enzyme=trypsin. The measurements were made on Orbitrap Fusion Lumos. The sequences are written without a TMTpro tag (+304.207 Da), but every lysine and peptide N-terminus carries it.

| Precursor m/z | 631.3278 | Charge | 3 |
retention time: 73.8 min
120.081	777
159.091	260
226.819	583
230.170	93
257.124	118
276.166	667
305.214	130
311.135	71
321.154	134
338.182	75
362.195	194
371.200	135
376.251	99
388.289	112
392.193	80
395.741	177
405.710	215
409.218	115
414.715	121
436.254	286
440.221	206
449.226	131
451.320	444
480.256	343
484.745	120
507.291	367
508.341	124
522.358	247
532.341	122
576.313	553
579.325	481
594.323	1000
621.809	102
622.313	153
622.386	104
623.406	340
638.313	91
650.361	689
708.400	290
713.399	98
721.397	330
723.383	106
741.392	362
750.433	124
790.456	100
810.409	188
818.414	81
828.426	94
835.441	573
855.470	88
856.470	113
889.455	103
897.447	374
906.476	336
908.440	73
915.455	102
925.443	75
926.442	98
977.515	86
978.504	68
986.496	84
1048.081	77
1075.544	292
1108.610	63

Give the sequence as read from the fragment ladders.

A neutral mass of 1890.962 Da follows from the precursor at m/z 631.3278 with charge 3+.

The y series is read from the C-terminus and starts from water plus a proton (19.018):
y2 338.182: +319.164 = a mass that would fit R + Y
y3 409.218: +71.036 = A
y4 480.256: +71.038 = A
y5 579.325: +99.069 = V
y6 650.361: +71.036 = A
y7 721.397: +71.036 = A
y8 835.441: +114.044 = N
y9 906.476: +71.035 = A
y10 977.515: +71.039 = A
Going from the last y ion to the whole peptide (MH+): 914.45 = an open gap

b ions read from the N-terminal end; the starting point is a proton (1.007):
b1 436.254: +435.247 = M with the terminal +304.21
b2 507.291: +71.037 = A
b3 594.323: +87.032 = S
b4 741.392: +147.069 = F
b5 828.426: +87.034 = S
b6 915.455: +87.029 = S
b7 986.496: +71.041 = A

These singly charged ions give only part of the sequence: MASFSSAANAAVAA<319.164>.

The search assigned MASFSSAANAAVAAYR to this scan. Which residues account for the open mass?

Gap 319.164 -> YR (319.164)
Total: 1890.958 Da calculated, 1890.962 Da from the precursor.

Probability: 0.99
Assigned peaks: 120.081 imm F; 257.124 int(AAN); 305.214 cleaved tag; 321.154 y2-NH3; 338.182 y2; 392.193 y3-NH3; 409.218 y3; 436.254 b1; 480.256 y4; 507.291 b2; 576.313 b3-H2O; 579.325 y5; 594.323 b3; 650.361 y6; 713.399 a4; 721.397 y7; 723.383 b4-H2O; 741.392 b4; 810.409 b5-H2O; 818.414 y8-NH3; 828.426 b5; 835.441 y8; 889.455 y9-NH3; 897.447 b6-H2O; 906.476 y9; 915.455 b6; 977.515 y10; 986.496 b7